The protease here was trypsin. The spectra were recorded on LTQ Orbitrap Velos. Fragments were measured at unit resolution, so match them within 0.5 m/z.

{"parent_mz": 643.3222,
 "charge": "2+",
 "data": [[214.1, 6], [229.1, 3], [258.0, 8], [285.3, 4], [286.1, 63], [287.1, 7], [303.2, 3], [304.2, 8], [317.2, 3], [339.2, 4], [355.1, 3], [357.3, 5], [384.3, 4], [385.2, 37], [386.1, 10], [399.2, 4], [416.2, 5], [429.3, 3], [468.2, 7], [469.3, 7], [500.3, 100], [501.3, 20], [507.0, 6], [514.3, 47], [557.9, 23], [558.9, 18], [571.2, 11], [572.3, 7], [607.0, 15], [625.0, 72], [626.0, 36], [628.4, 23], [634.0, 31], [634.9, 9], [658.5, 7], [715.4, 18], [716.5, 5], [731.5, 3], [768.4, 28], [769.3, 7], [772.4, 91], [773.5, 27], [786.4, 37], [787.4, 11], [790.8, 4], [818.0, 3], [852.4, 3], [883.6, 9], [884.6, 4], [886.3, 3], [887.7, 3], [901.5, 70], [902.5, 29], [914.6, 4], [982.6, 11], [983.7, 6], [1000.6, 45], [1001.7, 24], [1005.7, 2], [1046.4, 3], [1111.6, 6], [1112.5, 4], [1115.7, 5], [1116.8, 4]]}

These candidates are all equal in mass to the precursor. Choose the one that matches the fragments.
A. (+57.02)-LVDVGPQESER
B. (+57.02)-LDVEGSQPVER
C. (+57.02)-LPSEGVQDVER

Select B ((+57.02)-LDVEGSQPVER). Matching the b and y ions to the spectrum gives 7 for A, 18 for B and 8 for C.

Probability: 0.85
Annotation:
304.2  y(2)
500.3  y(4)
628.4  y(5)
715.4  y(6)
772.4  y(7)
901.5  y(8)
1000.6  y(9)
286.1  b(2)
385.2  b(3)
514.3  b(4)
571.2  b(5)
786.4  b(7)
1111.6  b(10)
768.4  b(7)-H2O
258.0  a(2)
357.3  a(3)
982.6  b(9) or y(9)-H2O
634.0  precursor-H2O 2+
386.1  b(3) isotope
501.3  y(4) isotope
716.5  y(6) isotope
773.5  y(7) isotope
787.4  b(7) isotope
902.5  y(8) isotope
1001.7  y(9) isotope
1112.5  b(10) isotope